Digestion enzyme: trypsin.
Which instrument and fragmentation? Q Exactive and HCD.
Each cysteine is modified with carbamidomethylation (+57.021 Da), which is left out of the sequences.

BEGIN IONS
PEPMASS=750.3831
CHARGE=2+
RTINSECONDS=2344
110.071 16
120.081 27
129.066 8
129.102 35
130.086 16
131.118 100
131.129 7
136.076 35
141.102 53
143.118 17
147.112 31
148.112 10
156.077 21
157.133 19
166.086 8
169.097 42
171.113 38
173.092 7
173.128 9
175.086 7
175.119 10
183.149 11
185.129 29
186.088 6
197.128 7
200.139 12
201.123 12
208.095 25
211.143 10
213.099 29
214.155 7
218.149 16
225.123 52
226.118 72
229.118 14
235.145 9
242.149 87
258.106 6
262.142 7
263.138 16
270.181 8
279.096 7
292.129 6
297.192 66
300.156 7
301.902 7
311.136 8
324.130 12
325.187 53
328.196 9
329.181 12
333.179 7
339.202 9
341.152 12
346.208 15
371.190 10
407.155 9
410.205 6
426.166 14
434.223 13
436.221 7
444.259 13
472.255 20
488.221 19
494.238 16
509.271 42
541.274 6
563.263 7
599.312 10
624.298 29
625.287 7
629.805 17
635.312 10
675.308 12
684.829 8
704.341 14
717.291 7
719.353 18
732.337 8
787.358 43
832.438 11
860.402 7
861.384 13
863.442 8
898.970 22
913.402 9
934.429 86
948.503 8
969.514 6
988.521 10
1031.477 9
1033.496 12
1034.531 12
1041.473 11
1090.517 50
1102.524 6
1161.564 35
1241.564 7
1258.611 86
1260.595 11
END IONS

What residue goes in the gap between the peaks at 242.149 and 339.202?
A difference of 97.053 is observed; it matches proline (P), residue mass 97.053.

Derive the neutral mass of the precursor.
1498.752 Da, obtained as 2 × (m/z − 1.00728).

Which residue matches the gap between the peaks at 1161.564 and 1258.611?
Gap: 97.047 | Match: proline (P) | Residue mass: 97.053

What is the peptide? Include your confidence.
#1 IQPAGVFYDYQAK [99%]

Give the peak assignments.
120.081 imm F, 129.102 y1-H2O, 130.086 y1-NH3, 136.076 imm Y, 147.112 y1, 200.139 y2-H2O, 201.123 y2-NH3, 214.155 a2, 218.149 y2, 225.123 b2-NH3, 226.118 internal PAG, 242.149 b2, 325.187 internal PAGV, 328.196 y3-H2O, 329.181 y3-NH3, 339.202 b3, 346.208 y3, 407.155 internal DYQ, 410.205 internal VFY, 426.166 internal FYD, 472.255 internal PAGVF, 509.271 y4, 624.298 y5, 629.805 y11(2+), 635.312 internal PAGVFY, 684.829 y12-H2O(2+), 787.358 y6, 934.429 y7, 1033.496 y8, 1090.517 y9, 1161.564 y10, 1258.611 y11